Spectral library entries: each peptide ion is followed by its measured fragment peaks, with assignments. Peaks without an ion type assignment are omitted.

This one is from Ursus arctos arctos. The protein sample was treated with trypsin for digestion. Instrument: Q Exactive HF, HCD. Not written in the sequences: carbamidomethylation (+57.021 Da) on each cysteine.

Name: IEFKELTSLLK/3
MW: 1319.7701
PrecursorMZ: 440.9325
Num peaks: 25
102.056 97 immonium E
120.082 323 immonium F
129.103 999 y(1)-H2O
130.087 219 y(1)-NH3
147.113 289 y(1)
215.140 274 a(2)
242.187 35 y(2)-H2O
243.135 139 b(2)
260.197 165 y(2)
373.282 72 y(3)
405.215 46 internal-EFK
460.314 96 y(4)
466.300 90 y(8)++
534.255 31 internal-EFKE
539.833 34 y(9)++
540.332 41 y(9)++ isotope
561.363 130 y(5)
595.350 68 y(10)-H2O++
595.850 73 y(10)-H2O++ isotope
619.344 34 a(5)
647.351 32 b(5)
674.449 147 y(6)
785.484 68 y(7)-H2O
803.490 282 y(7)
931.591 75 y(8)
Confidence: 99%

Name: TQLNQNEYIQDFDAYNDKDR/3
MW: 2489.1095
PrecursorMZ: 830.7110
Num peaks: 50
175.119 211 y(1)
202.118 55 a(2)
212.103 75 b(2)-H2O
226.082 103 internal-NE-H2O
230.113 999 b(2)
242.150 59 internal-QL
243.109 119 internal-NQ
244.092 171 internal-NE
290.146 78 y(2)
343.197 128 b(3)
356.194 57 internal-QLN
372.152 51 internal-QNE
407.156 140 internal-NEY
418.240 255 y(3)
441.210 98 y(7)++
457.240 45 b(4)
486.193 92 internal-NQNE
520.243 52 internal-NEYI
533.268 83 y(4)
572.256 59 y(9)++
629.770 61 y(10)++
630.281 75 y(5)-NH3
647.310 216 y(5)
684.794 62 y(11)-H2O++
685.288 105 y(11)-NH3++
693.799 73 y(11)++
750.341 97 y(12)++
810.373 258 y(6)
828.383 84 b(7)
881.411 499 y(7)
896.397 59 y(14)++
953.417 93 y(15)++
974.424 58 b(8)-NH3
979.407 43 y(8)-NH3
991.443 50 b(8)
996.438 354 y(8)
1008.936 100 y(16)-NH3++
1065.947 61 y(17)-NH3++
1074.467 83 y(17)++
1074.968 124 y(17)++ isotope
1131.016 125 y(18)++
1143.506 335 y(9)
1240.524 45 y(10)-H2O
1241.511 59 y(10)-NH3
1258.534 468 y(10)
1368.583 94 y(11)-H2O
1369.571 268 y(11)-NH3
1386.593 411 y(11)
1499.679 241 y(12)
1662.740 145 y(13)
Confidence: 99%

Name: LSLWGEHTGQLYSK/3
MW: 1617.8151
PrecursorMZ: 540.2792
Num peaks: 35
129.102 432 y(1)-H2O
130.086 246 y(1)-NH3
136.076 455 immonium Y
147.113 375 y(1)
159.092 938 immonium W
173.128 999 a(2)
183.113 112 b(2)-H2O
201.123 484 b(2)
216.134 194 y(2)-H2O
234.145 719 y(2)
244.107 96 internal-WG
272.176 166 internal-LW-CO
296.196 118 b(3)-H2O
300.171 108 internal-LW
324.130 94 internal-GEH
397.208 382 y(3)
458.238 184 y(8)-H2O++
467.243 212 y(8)++
510.292 132 y(4)
522.758 75 y(9)-H2O++
551.269 138 y(10)-H2O++
560.275 378 y(10)++
644.309 162 y(11)-H2O++
644.805 284 y(11)-NH3++
653.314 615 y(11)++
695.371 359 y(6)
709.856 131 y(12)++
753.375 361 y(13)++
915.468 86 y(8)-H2O
933.479 370 y(8)
1062.526 81 y(9)
1101.528 88 y(10)-H2O
1109.535 115 b(10)
1119.542 469 y(10)
1305.630 116 y(11)
Confidence: 99%

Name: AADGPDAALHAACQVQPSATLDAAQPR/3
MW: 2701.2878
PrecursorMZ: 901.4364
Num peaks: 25
272.172 47 y(2)
289.097 40 internal-CQ
315.129 37 b(4)
400.230 30 y(3)
542.304 165 y(5)
563.795 62 y(11)++
618.817 40 y(12)-H2O++
657.331 121 y(6)
675.297 52 b(14)++
724.832 36 b(15)++
770.420 85 y(7)
883.440 51 y(17)-H2O++
919.424 54 b(10)
990.471 57 b(11)
1029.529 103 y(10)
1061.495 96 b(12)
1108.570 53 y(11)-H2O
1126.585 999 y(11)
1221.539 80 b(13)
1237.611 82 y(12)-NH3
1254.645 124 y(12)
1349.587 55 b(14)
1448.658 83 b(15)
1449.662 85 b(15) isotope
1576.722 97 b(16)
Confidence: 99%